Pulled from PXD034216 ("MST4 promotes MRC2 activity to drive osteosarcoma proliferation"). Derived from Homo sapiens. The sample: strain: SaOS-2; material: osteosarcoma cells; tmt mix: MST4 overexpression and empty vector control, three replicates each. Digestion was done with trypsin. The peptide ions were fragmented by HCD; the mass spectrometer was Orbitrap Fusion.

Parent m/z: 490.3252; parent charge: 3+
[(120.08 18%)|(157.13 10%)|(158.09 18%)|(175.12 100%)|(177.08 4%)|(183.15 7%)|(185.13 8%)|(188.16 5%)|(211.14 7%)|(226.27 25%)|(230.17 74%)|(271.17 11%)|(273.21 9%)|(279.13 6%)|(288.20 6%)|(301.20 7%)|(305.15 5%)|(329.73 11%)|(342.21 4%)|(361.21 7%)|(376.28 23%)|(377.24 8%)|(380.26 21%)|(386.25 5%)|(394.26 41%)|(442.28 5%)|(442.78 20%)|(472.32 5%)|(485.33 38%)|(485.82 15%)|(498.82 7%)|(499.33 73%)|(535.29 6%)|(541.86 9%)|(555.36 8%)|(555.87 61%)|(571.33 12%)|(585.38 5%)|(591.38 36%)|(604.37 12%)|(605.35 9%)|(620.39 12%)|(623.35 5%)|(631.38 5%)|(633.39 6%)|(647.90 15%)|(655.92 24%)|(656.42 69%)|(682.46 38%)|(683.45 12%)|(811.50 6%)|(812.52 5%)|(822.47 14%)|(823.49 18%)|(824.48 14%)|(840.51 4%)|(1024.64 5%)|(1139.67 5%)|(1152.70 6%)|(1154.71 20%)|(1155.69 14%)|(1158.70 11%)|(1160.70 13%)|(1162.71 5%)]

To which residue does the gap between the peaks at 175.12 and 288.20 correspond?
The separation is 113.08, consistent with leucine or isoleucine (L/I) at residue mass 113.08.

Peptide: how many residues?
Peptide length = 9 residues.

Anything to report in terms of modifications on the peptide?
Yes. Present: a TMT 6/10/11-plex tag on the N-terminus and a TMT 6/10/11-plex tag on K2.

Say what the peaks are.
175.12 is y1+ +R | 288.20 is y2+ +L | 472.32 is y4+ +LA | 682.46 is y6+ +PI | 811.50 is y7+ +E | 301.20 is b1+ +(+229.16)-A | 329.73 is b2++ +K(+229.16) | 394.26 is b3++ +E | 442.78 is b4++ +P | 499.33 is b5++ +I | 555.87 is b6++ +L | 591.38 is b7++ +A | 158.09 is y1-NH3+ | 271.17 is y2-NH3+ | 342.21 is y3-NH3+ | 273.21 is a1+ | 157.13 is internal-LA-CO | 183.15 is internal-PI-CO | 185.13 is internal-LA | 211.14 is internal-PI | 230.17 is whole tag

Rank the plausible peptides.
(+229.16)-AK(+229.16)EPILALR - 99%

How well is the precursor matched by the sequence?
From the calculated m/z, 490.3254, an error of -0.3 ppm follows.

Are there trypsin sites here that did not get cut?
1 altogether: after K2.